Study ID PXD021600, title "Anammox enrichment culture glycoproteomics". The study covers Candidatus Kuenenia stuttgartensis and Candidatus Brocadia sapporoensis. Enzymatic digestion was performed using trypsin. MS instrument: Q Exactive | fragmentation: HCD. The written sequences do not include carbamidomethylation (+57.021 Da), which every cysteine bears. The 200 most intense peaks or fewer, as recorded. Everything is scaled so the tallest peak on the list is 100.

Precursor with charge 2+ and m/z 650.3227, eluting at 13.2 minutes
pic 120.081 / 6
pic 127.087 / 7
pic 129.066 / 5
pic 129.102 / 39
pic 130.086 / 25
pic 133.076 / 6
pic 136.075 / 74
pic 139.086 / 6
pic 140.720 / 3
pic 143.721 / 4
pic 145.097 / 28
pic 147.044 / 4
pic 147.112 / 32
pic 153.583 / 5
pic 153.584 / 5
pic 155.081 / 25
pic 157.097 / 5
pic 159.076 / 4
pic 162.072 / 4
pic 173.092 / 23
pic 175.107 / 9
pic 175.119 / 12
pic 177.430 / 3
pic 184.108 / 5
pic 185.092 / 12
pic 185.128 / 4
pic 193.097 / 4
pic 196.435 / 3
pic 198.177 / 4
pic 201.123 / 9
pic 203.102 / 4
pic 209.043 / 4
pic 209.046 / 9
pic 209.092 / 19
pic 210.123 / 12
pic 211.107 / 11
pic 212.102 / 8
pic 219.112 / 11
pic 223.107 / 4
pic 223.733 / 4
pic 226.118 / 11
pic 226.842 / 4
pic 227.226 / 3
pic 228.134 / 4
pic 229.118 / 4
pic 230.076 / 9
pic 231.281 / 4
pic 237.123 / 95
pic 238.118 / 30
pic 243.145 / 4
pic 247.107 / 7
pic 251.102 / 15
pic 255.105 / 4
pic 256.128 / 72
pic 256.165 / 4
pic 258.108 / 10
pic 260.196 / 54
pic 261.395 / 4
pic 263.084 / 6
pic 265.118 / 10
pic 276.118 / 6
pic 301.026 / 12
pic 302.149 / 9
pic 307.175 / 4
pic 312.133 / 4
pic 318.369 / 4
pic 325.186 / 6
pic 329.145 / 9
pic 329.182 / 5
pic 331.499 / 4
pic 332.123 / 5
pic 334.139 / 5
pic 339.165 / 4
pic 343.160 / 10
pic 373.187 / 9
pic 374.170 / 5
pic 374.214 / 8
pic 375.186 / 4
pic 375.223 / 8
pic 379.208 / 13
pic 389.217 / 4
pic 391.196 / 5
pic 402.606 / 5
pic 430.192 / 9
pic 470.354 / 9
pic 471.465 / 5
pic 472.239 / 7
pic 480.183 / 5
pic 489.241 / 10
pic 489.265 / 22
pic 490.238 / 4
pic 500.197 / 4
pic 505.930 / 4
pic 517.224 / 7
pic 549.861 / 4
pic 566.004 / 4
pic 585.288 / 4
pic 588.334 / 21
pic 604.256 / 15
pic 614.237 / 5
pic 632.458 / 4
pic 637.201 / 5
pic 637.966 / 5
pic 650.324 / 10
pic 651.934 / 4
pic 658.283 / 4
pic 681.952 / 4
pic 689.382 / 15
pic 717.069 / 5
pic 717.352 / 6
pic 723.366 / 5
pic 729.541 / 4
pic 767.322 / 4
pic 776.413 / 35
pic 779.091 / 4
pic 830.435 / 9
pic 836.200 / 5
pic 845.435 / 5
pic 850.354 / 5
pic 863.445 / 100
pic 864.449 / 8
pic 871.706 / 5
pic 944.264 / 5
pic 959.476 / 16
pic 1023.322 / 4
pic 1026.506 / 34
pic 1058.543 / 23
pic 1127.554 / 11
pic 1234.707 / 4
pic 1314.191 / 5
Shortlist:
* ATTYSSTVNDIK, probability 99%
PTMs: none
Molecular formula: C55H90N14O22
Monoisotopic mass: 1298.6354 Da
Error: -3.5 ppm
Bonds covered: 10 of 11
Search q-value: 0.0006
Observed mass: 1298.631 Da
Residues the ladder does not order: A1-T2
Peak labels: 147.112 y1 | 260.196 y2 | 375.223 y3 | 489.265 y4 | 588.334 y5 | 689.382 y6 | 776.413 y7 | 863.445 y8 | 1026.506 y9 | 1127.554 y10 | 173.092 b2 | 129.102 y1-H2O | 130.086 y1-NH3 | 472.239 y4-NH3 | 845.435 y8-H2O | 155.081 b2-H2O | 256.128 b3-H2O | 145.097 a2 | 650.324 precursor^2+ | 175.107 int. TT-CO | 185.092 int. TT-H2O | 201.123 int. TV | 203.102 int. TT | 223.107 int. YS-CO | 229.118 int. DI | 230.076 int. ND | 237.123 int. TY-CO | 247.107 int. TY-H2O | 251.102 int. YS | 258.108 int. SST-H2O | 265.118 int. TY | 276.118 int. SST | 329.145 int. VND | 343.160 int. NDI | 375.186 int. SSTV | 430.192 int. TVND | 136.075 immonium Y | 864.449 y8 isotope
Likely co-fragmented peptide: NKVELLDDAQR (2+, m/z 650.84): 175.119 y1 | 243.145 b2 | 374.214 y3 | 489.241 y4 | 717.352 y6 | 830.435 y7 | 959.476 y8 | 1058.543 y9